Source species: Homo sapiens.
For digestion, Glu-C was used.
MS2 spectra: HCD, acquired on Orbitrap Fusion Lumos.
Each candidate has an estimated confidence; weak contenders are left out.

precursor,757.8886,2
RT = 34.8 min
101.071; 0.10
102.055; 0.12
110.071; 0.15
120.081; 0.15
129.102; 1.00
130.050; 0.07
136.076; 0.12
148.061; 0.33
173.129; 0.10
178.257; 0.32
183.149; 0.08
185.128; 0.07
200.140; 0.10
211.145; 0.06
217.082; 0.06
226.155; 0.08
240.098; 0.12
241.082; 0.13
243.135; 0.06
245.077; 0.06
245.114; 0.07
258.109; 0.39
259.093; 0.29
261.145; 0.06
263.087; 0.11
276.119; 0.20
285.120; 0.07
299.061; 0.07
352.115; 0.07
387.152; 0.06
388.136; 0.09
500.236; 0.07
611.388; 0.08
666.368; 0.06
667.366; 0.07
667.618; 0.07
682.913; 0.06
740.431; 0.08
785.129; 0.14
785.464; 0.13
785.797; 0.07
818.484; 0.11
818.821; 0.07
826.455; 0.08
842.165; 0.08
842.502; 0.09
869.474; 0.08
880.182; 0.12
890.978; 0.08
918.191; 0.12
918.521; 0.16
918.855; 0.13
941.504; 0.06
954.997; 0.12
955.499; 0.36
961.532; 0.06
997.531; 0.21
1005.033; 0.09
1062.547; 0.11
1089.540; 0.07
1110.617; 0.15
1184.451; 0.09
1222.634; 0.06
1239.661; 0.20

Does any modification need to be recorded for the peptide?
Negative.

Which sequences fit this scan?
AKIGQLEEQLEQE
Confidence in the match: 99%

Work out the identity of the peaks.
[(101.071, "imm(Q)"), (102.055, "imm(E)"), (130.050, "y1-H2O"), (148.061, "y1"), (200.140, "b2"), (258.109, "y2-H2O"), (259.093, "y2-NH3"), (276.119, "y2"), (387.152, "y3-H2O"), (388.136, "y3-NH3"), (500.236, "y4-H2O"), (611.388, "b6"), (740.431, "b7"), (869.474, "b8"), (997.531, "b9"), (1110.617, "b10"), (1222.634, "b11-NH3"), (1239.661, "b11")]

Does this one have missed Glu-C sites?
Number missed: 3, directly after E7, E8 and E11.

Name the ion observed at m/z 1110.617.
m/z 1110.617 represents b10, namely the first 10 residues (AKIGQLEEQL), charge 1+.

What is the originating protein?
Myosin-10 (MYH10, P35580), residues 1821 to 1833.